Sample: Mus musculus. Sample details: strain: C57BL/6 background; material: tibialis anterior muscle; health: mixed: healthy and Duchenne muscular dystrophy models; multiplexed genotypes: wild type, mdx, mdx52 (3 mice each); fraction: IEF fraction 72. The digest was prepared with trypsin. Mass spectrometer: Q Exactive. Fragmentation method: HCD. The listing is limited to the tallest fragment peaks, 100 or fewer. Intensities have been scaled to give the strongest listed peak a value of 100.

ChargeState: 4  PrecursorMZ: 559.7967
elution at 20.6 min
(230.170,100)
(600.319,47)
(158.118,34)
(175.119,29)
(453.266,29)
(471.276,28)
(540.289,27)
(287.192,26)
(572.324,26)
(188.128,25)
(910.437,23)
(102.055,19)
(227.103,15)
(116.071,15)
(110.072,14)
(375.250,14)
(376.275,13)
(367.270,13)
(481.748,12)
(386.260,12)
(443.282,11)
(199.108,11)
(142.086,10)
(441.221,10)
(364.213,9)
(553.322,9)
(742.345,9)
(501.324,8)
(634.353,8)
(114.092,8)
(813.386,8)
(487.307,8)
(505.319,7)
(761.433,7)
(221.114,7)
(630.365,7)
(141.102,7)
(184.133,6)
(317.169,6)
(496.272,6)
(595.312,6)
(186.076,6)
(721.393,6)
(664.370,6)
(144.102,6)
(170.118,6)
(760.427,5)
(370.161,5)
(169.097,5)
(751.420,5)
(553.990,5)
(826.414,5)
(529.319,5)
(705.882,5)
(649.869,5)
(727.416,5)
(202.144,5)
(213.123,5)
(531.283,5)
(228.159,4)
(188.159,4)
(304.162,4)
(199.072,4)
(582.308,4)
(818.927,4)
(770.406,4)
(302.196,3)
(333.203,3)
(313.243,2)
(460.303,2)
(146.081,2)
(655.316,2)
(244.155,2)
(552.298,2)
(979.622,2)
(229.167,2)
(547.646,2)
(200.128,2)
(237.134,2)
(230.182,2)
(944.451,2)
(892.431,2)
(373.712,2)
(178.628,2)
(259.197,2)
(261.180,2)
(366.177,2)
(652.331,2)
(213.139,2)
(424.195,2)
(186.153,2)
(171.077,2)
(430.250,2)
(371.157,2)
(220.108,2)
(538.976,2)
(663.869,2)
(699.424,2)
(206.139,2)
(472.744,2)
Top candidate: [TMT6plex]-GPSEPEE[Methyl]K[TMT6plex]PASDVHER
Probability: 90%
Other possibilities: n/a
Modifications: a TMT 6/10/11-plex tag on the N-terminus, methylation on E7 and a TMT 6/10/11-plex tag on K8
Molecular formula: C90[13C]8H156N24[15N]2O33
Calculated monoisotopic mass: 2235.1537 Da
Precursor error: +1.8 ppm
Matched intensity: 54%
Backbone bonds with an ion: 14 of 15
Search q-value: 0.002
Protein: Obscurin (Obscn, A2AAJ9)
Organism: Mus musculus
Neutral mass: 2235.158 Da
Labelled peaks: 175.119 -> y1 +R, 304.162 -> y2 +E, 441.221 -> y3 +H, 221.114 -> y3++, 540.289 -> y4 +V, 655.316 -> y5 +D, 742.345 -> y6 +S, 813.386 -> y7 +A, 910.437 -> y8 +P, 634.353 -> y9++ +K[TMT6plex], 705.882 -> y10++ +E[Methyl], 770.406 -> y11++ +E, 818.927 -> y12++ +P, 287.192 -> b1 +[TMT6plex]-G, 471.276 -> b3 +PS, 600.319 -> b4 +E, 826.414 -> b6 +PE, 663.869 -> b8++ +E[Methyl]K[TMT6plex], 424.195 -> y3-NH3, 892.431 -> y8-H2O, 453.266 -> b3-H2O, 582.308 -> b4-H2O, 259.197 -> a1, 443.282 -> a3, 572.324 -> a4, 366.177 -> VHE internal, 370.161 -> PEE[Methyl] internal, 371.157 -> PASD internal, 630.365 -> EE[Methyl]K[TMT6plex] internal, 727.416 -> PEE[Methyl]K[TMT6plex] internal, 102.055 -> Imm-E, 110.072 -> Imm-H, 230.170 -> whole tag